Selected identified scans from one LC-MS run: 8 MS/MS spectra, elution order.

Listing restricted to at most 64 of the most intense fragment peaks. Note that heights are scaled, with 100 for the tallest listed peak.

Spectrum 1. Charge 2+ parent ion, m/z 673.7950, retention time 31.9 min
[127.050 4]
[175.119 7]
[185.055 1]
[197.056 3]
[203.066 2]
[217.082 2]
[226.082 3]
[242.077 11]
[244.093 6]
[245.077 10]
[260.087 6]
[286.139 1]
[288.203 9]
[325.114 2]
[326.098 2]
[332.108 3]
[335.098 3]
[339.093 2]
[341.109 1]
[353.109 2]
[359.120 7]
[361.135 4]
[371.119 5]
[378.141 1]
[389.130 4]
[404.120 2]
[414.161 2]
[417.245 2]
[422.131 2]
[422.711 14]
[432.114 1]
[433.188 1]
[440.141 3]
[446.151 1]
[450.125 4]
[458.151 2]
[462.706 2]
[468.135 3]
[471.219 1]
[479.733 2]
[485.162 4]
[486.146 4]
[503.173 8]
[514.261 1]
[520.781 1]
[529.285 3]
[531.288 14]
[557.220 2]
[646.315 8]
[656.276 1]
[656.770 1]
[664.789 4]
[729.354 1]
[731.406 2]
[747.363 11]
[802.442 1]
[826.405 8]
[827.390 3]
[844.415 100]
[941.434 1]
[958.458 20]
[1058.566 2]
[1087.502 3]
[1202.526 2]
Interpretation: GSDENPTDNEIR, probability 99%
Chemical formula: C52H83N17O25; From protein: Protein arginine N-methyltransferase domain-containing protein (CHLRE_12g558100v5, A8JGX5)
Annotation: {"b2-18": 127.050, "y1": 175.119, "internal SD-18": 185.055, "internal SD": 203.066, "internal TD": 217.082, "internal EN-18": 226.082, "b3-18": 242.077, "internal EN": 244.093, "internal DE": 245.077, "b3": 260.087, "y2": 288.203, "internal SDE": 332.108, "internal DEN-18": 341.109, "internal DEN": 359.120, "a4": 361.135, "b4-18": 371.119, "b4": 389.130, "y3": 417.245, "y7^2": 422.711, "internal SDEN": 446.151, "y8-17^2": 471.219, "y8^2": 479.733, "b5-18": 485.162, "b5-17": 486.146, "b5": 503.173, "y4-17": 514.261, "y4": 531.288, "internal PTDNE": 557.220, "y5": 646.315, "parent-18^2": 664.789, "y6-18": 729.354, "y6": 747.363, "y7-18": 826.405, "y7-17": 827.390, "y7": 844.415, "y8-17": 941.434, "y8": 958.458, "y9": 1087.502, "y10": 1202.526}

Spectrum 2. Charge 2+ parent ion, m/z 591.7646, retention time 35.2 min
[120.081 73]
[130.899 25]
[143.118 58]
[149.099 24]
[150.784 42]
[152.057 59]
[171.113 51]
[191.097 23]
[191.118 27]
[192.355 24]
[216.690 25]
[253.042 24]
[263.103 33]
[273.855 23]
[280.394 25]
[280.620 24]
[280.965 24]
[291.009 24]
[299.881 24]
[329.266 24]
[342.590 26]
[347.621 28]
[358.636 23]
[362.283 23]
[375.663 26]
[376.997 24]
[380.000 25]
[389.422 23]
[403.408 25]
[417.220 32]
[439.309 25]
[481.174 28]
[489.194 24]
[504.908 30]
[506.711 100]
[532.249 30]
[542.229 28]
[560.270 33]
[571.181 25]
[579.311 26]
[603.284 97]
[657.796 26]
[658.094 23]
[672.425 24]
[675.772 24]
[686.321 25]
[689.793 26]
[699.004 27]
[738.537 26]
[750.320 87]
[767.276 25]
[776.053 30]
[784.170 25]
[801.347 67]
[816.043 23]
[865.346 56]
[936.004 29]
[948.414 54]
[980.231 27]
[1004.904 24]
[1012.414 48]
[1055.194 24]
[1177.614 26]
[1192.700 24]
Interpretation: VAFDM[Oxidation]ADQNR, probability 99%
Chemical formula: C48H75N15O18S
Annotation: {"Imm-F": 120.081, "a2": 143.118, "b2": 171.113, "y6^2": 375.663, "y3": 417.220, "internal AFDM[Oxidation]": 481.174, "y8^2": 506.711, "y4": 532.249, "y9^2": 542.229, "y5": 603.284, "y6-64": 686.321, "y6": 750.320, "y7-64": 801.347, "y7": 865.346, "y8-64": 948.414, "y8": 1012.414}

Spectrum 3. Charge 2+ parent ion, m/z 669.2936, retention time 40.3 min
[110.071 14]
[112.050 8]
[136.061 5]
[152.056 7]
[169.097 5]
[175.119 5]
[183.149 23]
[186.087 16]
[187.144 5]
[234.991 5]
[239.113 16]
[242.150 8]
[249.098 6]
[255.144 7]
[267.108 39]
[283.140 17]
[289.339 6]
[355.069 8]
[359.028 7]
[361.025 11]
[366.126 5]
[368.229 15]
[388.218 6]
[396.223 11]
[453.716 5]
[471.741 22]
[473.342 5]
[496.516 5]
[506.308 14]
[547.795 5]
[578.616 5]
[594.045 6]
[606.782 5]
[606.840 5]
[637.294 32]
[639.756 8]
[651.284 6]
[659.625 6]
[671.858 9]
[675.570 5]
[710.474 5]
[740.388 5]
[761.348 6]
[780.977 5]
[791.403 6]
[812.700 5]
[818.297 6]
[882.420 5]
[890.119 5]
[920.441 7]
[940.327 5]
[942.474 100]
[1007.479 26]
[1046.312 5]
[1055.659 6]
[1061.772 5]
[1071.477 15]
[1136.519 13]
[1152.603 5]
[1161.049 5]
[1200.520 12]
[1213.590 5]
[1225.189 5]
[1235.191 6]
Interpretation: HESEM[Oxidation]SDAFIR, probability 90%
Chemical formula: C55H84N16O21S; From protein: Uncharacterized protein (CHLRE_06g258700v5, A0A2K3DMK8)
Annotation: {"Imm-H": 110.071, "y1": 175.119, "a2": 239.113, "b2-18": 249.098, "b2": 267.108, "y4": 506.308, "parent-64^2": 637.294, "y7-64": 791.403, "y8-64": 920.441, "y9-64": 1007.479, "y9": 1071.477, "y10-64": 1136.519, "y10": 1200.520}
Probably mixed in: ANPIPAASGNGNVR/2 at m/z 669.35, with b2 186.087, b3 283.140, b4 396.223, y10 942.474, y12 1152.603

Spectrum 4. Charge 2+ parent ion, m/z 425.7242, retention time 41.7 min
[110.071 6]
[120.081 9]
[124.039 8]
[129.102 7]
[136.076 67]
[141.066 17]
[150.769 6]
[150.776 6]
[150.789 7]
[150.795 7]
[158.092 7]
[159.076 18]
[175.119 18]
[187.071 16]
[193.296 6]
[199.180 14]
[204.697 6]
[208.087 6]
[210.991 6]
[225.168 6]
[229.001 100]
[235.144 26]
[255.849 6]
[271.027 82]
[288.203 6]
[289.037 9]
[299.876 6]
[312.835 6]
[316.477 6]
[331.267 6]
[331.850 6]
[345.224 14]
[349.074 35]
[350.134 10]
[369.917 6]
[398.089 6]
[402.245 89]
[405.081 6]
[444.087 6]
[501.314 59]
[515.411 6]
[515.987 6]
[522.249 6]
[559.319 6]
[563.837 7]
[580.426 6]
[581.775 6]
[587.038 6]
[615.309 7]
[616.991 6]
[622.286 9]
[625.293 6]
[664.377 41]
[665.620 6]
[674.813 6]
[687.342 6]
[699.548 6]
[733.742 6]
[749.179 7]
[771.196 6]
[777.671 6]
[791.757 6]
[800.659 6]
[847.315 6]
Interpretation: GEYVGGLR, probability 99%
Chemical formula: C37H59N11O12; From protein: Calponin-homology (CH) domain-containing protein (CHLRE_17g720500v5, A0A2K3CQA4)
Annotation: {"Imm-Y": 136.076, "y1-17": 158.092, "a2": 159.076, "y1": 175.119, "b2": 187.071, "y2": 288.203, "y3": 345.224, "b3": 350.134, "y4": 402.245, "y5": 501.314, "y6": 664.377}

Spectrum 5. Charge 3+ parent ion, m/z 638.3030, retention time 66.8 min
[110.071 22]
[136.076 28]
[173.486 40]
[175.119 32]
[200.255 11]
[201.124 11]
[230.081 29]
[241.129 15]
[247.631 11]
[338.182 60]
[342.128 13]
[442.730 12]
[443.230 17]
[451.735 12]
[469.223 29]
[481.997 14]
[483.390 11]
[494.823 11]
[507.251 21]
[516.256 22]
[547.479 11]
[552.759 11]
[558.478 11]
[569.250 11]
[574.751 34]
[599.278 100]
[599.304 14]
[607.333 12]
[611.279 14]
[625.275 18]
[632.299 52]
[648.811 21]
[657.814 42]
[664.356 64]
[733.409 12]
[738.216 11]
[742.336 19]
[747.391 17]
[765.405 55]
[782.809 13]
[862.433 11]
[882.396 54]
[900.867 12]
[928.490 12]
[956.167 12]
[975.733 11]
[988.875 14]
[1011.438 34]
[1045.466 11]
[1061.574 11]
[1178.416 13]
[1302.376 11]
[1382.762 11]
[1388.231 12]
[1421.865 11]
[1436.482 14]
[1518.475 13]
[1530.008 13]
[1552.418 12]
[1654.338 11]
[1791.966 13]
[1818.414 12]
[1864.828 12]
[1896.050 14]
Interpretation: TRPEDPADEHTGWVFR, probability 90%
Chemical formula: C84H121N25O27; From protein: Uncharacterized protein (CHLRE_12g538100v5, A8IVD4)
Annotation: {"Imm-H": 110.071, "y1": 175.119, "b2-17": 241.129, "b3-17": 338.182, "internal PED": 342.128, "y7-18^2": 442.730, "y7^2": 451.735, "y8-18^2": 507.251, "y8^2": 516.256, "b10^2": 574.751, "b5": 599.278, "y4": 607.333, "b11^2": 625.275, "parent-18^3": 632.299, "y11-18^2": 648.811, "y11^2": 657.814, "y5": 664.356, "y6-18": 747.391, "y6": 765.405, "b8": 882.396, "b9": 1011.438}

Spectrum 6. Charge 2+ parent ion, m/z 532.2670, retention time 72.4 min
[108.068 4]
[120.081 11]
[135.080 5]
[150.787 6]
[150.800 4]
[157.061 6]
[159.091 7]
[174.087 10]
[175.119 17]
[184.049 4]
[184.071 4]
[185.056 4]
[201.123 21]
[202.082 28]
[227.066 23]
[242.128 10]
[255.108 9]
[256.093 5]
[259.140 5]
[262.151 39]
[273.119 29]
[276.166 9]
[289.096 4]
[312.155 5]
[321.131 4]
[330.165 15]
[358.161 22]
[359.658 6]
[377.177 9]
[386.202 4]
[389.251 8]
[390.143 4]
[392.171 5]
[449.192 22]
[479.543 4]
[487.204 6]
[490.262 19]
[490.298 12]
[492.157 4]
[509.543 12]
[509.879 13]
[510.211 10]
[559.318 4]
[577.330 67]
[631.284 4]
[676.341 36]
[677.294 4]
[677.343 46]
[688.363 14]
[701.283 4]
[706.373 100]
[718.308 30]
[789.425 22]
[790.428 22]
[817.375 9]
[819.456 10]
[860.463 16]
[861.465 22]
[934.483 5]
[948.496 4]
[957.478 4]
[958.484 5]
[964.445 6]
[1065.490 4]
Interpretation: [Acetyl]-SDIESTLTR, probability 99%
Chemical formula: C43H74N12O19; From protein: Dynein light chain roadblock (CHLRE_12g546400v5, A8IY95)
Annotation: {"y1": 175.119, "b2-18": 227.066, "y2-17": 259.140, "y2": 276.166, "a3": 330.165, "b3": 358.161, "y3": 389.251, "b4": 487.204, "y4": 490.298, "y5-18": 559.318, "y5": 577.330, "y6-18": 688.363, "y6": 706.373, "y7": 819.456, "y8": 934.483}

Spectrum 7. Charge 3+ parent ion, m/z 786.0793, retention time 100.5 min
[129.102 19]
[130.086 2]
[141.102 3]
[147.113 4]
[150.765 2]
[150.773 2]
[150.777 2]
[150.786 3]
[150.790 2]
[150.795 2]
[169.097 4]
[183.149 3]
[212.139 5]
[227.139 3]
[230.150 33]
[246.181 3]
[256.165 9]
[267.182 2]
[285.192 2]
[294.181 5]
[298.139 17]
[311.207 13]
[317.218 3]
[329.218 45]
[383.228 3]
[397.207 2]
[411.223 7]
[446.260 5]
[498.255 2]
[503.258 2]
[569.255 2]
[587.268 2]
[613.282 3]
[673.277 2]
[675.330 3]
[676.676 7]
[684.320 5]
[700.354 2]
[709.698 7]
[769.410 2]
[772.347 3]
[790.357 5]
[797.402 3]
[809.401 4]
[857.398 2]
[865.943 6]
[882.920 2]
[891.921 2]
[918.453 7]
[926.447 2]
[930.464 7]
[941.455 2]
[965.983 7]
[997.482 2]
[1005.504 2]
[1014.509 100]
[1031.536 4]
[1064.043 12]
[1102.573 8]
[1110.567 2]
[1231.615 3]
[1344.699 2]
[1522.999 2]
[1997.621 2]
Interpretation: TKVPAEISDALEAIKDNDEAVK, probability 99%
Chemical formula: C101H170N26O38; From protein: methylenetetrahydrofolate reductase (NADH) (CHLRE_10g433600v5, A0A2K3DA10)
Annotation: {"y1-18": 129.102, "y1-17": 130.086, "internal PA-28": 141.102, "y1": 147.113, "internal PA": 169.097, "b2-18": 212.139, "b2": 230.150, "y2": 246.181, "internal PAE": 298.139, "b3-18": 311.207, "y3": 317.218, "b3": 329.218, "internal VPAE": 397.207, "internal PAEI": 411.223, "y4": 446.260, "b10-17^2": 498.255, "internal PAEISD": 613.282, "y6": 675.330, "y19^3": 676.676, "y20^3": 709.698, "y7-18": 772.347, "y7": 790.357, "y15^2": 809.401, "y16^2": 865.943, "y8": 918.453, "y17^2": 930.464, "y18^2": 965.983, "y19-18^2": 1005.504, "y19^2": 1014.509, "y9": 1031.536, "y20^2": 1064.043, "y10": 1102.573, "y11": 1231.615, "y12": 1344.699}

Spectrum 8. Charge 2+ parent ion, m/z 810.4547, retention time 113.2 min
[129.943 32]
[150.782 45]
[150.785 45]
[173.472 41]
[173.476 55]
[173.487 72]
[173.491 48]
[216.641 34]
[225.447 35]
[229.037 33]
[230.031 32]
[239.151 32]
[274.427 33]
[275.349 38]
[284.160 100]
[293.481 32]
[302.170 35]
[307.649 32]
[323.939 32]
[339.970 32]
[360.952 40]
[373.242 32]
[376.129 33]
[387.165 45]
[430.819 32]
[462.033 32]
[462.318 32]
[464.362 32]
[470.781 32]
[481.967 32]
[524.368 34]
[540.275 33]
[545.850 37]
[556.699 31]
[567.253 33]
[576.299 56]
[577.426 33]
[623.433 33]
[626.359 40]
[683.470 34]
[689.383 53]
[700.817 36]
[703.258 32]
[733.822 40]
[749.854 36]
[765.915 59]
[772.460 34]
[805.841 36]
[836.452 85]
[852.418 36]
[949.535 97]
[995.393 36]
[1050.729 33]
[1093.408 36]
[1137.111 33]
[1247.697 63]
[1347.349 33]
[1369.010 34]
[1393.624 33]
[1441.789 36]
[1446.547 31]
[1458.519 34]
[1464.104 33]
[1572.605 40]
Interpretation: STLAGQILFLTGGVDK, probability 90%
Chemical formula: C73H122N18O23; From protein: Tr-type G domain-containing protein (CHLRE_06g284750v5, A0A2K3DPW5)
Annotation: {"b3-18": 284.160, "b3": 302.170, "b6-18": 540.275, "y6": 576.299, "y7": 689.383, "y8": 836.452, "y9": 949.535, "y12": 1247.697}

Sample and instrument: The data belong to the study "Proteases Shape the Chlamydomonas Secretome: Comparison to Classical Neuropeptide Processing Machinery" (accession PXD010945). The specimen is from Chlamydomonas reinhardtii. Soluble mating secretome separated by SDS-PAGE, gel slices in-gel digested with trypsin; nanoUPLC C18 reversed-phase, 3-35% acetonitrile gradient, Orbitrap Fusion DDA; Mascot search. Digest: trypsin. Analysis was carried out on Orbitrap Fusion.